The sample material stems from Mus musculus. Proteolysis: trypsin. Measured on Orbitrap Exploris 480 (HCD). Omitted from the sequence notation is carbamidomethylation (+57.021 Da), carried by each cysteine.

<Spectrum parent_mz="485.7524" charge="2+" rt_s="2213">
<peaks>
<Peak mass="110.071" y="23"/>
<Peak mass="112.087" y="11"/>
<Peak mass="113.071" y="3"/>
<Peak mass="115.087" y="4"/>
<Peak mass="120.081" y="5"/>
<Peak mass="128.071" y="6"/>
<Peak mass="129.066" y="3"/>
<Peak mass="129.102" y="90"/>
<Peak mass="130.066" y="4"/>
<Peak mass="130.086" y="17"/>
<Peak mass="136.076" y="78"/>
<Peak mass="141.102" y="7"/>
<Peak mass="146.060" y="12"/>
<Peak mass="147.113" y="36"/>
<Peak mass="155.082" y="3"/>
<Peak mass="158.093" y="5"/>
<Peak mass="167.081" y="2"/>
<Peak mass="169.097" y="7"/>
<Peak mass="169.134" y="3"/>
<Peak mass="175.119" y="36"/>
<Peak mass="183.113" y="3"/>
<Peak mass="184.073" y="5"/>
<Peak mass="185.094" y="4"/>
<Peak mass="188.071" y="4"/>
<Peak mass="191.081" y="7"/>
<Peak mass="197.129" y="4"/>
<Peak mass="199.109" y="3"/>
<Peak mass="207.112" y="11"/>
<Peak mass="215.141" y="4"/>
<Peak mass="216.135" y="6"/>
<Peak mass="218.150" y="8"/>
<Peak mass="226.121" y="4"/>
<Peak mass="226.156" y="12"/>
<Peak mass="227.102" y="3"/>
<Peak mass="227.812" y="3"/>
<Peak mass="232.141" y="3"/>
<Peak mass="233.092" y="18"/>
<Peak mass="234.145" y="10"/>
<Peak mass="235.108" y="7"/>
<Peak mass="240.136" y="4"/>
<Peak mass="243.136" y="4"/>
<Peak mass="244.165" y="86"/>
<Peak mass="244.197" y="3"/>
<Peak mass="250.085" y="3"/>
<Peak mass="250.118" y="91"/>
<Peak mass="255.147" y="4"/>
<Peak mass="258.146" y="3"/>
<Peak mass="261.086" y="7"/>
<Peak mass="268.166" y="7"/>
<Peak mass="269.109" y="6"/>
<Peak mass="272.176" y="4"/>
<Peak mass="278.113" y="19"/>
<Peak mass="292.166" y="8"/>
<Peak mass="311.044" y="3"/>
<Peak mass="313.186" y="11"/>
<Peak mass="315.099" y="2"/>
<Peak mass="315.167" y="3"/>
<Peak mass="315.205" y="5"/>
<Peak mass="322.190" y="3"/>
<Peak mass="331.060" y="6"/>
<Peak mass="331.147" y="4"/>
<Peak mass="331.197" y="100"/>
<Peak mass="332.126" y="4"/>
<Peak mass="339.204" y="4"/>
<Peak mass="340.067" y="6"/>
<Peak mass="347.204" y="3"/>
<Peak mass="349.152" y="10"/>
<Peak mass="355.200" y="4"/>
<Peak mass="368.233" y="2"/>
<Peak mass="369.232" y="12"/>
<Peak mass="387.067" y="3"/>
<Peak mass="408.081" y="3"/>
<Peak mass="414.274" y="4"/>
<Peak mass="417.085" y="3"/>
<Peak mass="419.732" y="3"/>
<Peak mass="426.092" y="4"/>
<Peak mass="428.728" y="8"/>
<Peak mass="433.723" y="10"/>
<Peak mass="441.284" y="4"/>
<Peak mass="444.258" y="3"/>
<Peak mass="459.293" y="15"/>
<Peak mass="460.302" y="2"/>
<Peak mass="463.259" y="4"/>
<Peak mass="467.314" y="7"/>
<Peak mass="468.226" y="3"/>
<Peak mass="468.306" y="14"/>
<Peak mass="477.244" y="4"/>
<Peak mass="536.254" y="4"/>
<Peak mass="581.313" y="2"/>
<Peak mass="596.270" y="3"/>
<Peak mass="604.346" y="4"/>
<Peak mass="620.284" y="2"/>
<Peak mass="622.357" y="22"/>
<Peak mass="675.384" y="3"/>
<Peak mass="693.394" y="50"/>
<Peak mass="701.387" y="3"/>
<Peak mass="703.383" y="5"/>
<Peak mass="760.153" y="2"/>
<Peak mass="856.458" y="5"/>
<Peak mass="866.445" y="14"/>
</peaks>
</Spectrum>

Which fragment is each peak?
129.102 (y1-H2O+), 130.086 (y1-NH3+), 136.076 (Imm-Y), 147.113 (y1+), 167.081 (int(PS-H2O)), 185.094 (int(PS)), 207.112 (int(YA-CO)), 216.135 (y2-H2O+), 226.156 (int(KP)), 234.145 (y2+), 235.108 (int(YA)), 250.118 (a2+), 261.086 (b2-NH3+), 278.113 (b2+), 292.166 (int(YK)), 313.186 (y3-H2O+), 331.197 (y3+), 332.126 (b3-NH3+), 347.204 (y6++), 349.152 (b3+), 428.728 (y7++), 441.284 (y4-H2O+), 459.293 (y4+), 477.244 (precursor-NH3++), 604.346 (y5-H2O+), 622.357 (y5+), 675.384 (y6-H2O+), 693.394 (y6+), 856.458 (y7+)

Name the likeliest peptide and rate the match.
NYAYKPSK
Confidence in the match: confident, 99%